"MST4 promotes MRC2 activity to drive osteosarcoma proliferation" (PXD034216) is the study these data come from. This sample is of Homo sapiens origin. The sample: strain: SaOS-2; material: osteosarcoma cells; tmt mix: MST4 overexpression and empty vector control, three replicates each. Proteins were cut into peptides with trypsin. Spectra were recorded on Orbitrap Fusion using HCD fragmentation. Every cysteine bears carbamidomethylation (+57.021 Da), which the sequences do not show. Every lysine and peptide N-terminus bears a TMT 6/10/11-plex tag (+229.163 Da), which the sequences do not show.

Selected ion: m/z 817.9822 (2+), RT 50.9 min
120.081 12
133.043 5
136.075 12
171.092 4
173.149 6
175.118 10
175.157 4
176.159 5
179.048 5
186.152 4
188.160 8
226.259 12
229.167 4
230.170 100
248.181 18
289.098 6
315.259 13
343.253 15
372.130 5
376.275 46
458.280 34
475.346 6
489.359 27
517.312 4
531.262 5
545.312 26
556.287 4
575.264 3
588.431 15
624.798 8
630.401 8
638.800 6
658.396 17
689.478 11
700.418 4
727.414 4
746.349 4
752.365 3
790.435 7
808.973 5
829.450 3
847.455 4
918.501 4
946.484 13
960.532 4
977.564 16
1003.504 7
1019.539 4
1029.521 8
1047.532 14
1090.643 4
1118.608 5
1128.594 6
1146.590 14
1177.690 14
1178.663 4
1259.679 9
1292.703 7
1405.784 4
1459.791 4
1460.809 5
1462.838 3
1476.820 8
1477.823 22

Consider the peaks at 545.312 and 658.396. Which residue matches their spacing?
A difference of 113.084 is observed; it matches leucine or isoleucine (L/I), residue mass 113.084.

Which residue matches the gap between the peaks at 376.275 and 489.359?
The two peaks differ by 113.084; this matches leucine or isoleucine (L/I), residue mass 113.084.

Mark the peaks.
133.04,imm C(cam)
230.17,cleaved tag
289.10,int(CQ)
315.26,a1
343.25,b1
376.28,y1
458.28,b2
489.36,y2
517.31,a3
545.31,b3
588.43,y3
630.40,a4
658.40,b4
689.48,y4
808.97,parent-H2O++
946.48,b6
960.53,y6-NH3
977.56,y6
1019.54,a7
1029.52,b7-H2O
1047.53,b7
1090.64,y7
1118.61,a8
1128.59,b8-H2O
1146.59,b8
1259.68,b9
1292.70,y9

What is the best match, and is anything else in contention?
LDSICQTVLK [very strong, 99%]

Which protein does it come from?
Chromodomain-helicase-DNA-binding protein 9 (CHD9, Q3L8U1), residues 2268 to 2277.

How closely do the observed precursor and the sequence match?
Referenced to the computed m/z of 817.9812, the error is +1.2 ppm.

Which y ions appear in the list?
y1, y2, y3, y4, y6, y7 and y9.

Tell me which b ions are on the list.
b1, b2, b3, b4, b6, b7, b8 and b9.